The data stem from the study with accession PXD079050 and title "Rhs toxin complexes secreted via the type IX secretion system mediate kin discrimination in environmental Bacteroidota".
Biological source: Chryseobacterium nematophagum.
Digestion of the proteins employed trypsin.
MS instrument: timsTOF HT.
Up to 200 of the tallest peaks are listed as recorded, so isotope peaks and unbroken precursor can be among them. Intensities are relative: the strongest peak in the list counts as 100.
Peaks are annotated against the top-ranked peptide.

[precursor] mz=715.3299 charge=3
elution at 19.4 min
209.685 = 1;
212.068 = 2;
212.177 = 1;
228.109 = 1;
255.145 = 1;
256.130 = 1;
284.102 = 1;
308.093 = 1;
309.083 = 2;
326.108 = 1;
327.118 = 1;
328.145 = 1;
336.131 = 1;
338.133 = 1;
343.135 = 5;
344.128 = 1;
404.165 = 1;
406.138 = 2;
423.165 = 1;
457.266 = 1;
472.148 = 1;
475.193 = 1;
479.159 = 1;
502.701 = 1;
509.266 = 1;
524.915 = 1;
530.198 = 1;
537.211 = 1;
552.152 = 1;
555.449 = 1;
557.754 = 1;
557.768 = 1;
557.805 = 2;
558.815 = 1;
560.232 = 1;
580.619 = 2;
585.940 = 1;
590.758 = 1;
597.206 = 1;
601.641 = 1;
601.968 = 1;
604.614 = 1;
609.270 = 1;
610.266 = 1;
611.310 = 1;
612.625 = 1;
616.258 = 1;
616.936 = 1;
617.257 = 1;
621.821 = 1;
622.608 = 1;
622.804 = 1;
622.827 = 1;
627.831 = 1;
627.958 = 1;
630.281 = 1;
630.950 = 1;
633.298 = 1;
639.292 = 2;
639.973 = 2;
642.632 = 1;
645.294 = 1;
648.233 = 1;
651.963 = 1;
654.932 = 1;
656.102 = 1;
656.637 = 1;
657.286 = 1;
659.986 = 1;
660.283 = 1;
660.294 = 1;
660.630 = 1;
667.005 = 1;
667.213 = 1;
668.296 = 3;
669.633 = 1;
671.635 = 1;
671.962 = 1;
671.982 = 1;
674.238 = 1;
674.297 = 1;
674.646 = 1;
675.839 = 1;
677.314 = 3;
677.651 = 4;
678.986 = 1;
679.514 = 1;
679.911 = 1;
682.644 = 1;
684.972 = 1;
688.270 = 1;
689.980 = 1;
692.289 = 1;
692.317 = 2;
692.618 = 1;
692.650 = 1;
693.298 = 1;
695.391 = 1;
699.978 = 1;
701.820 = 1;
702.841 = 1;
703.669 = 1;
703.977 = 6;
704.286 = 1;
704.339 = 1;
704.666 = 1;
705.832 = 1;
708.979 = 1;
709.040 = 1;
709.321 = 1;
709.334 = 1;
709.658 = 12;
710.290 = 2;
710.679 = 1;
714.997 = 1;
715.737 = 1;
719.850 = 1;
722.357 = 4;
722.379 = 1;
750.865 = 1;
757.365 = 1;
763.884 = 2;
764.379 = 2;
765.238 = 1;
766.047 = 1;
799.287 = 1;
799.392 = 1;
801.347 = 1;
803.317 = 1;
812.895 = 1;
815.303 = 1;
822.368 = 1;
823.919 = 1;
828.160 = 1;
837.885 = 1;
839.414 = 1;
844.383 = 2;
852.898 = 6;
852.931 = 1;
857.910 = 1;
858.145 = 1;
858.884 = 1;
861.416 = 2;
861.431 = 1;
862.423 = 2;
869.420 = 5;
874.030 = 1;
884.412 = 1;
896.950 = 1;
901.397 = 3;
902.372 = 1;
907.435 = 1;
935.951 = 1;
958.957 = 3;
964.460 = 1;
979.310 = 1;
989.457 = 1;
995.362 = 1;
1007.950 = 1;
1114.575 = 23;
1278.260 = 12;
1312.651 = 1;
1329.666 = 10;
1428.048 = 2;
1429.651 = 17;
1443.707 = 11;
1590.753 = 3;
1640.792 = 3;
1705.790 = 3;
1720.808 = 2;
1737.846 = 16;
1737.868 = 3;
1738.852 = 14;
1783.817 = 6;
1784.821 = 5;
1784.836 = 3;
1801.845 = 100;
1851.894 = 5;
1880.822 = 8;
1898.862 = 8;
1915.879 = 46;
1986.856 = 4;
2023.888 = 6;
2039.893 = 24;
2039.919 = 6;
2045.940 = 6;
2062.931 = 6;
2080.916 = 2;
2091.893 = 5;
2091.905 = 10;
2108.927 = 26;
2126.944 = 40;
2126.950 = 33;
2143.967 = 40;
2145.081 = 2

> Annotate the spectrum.
861.416	y7
509.266	y8++
1114.575	y9
621.821	y10++
1329.666	y11
1443.707	y12
722.357	y12++
1590.753	y13
852.898	y14++
1801.845	y15
1915.879	y16
677.314	y17+++
343.135	b3
815.303	b7
255.145	y2-NH3
633.298	y5-NH3
1312.651	y11-NH3
1640.792	y14-CH4SO
1737.846	y15-CH4SO
1783.817	y15-H2O
1851.894	y16-CH4SO
1898.862	y16-NH3
212.068	b2-NH3
326.108	b3-NH3
423.165	b4-NH3
537.211	b5-NH3
709.658	parent-NH3+++
2143.967	parent
688.270	internal PNM(ox)NSQ
677.651	y17+++ iso1
862.423	y7 iso1
1738.852	y15-CH4SO iso1
1784.821	y15-H2O iso1
1784.836	y15-H2O iso1

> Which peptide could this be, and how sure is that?
1. NNNPNM(ox)NSQPRPNYSQPR	0.99